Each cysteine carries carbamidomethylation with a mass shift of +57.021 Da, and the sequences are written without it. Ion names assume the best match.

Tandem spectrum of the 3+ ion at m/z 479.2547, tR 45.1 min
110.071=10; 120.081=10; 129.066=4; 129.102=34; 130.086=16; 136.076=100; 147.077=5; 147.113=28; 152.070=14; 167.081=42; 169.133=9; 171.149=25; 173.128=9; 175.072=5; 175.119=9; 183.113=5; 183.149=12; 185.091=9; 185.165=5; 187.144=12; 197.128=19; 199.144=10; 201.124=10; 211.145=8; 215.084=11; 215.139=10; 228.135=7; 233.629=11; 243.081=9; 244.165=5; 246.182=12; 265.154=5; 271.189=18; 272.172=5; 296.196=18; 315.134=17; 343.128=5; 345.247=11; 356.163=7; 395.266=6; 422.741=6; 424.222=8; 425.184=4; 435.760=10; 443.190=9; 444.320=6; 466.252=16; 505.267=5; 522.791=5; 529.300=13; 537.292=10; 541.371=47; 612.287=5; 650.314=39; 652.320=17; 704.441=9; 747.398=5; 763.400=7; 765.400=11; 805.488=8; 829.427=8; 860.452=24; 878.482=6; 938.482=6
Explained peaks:
147.113: y1
246.182: y2
345.247: y3
173.128: y3++
444.320: y4
541.371: y5
271.189: y5++
704.441: y6
805.488: y7
243.081: b2
356.163: b3
443.190: b4
129.102: y1-H2O
130.086: y1-NH3
425.184: b4-H2O
215.084: a2
296.196: PVV internal
395.266: PVVV internal
136.076: imm. Y
Proposed sequence: (pyro)-EMLSSTTYPVVVK (more likely than not, 70%)

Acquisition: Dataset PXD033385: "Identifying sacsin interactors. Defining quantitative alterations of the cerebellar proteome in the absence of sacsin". Species in the dataset: Homo sapiens and Mus musculus. The sample: strain: C57BL/6; material: cerebellum; genotype: wild type; extract: whole tissue lysate (8 M urea); method: Orbitrap Exploris 480. The peptides come from proteins digested with trypsin. Fragment ions were generated by HCD.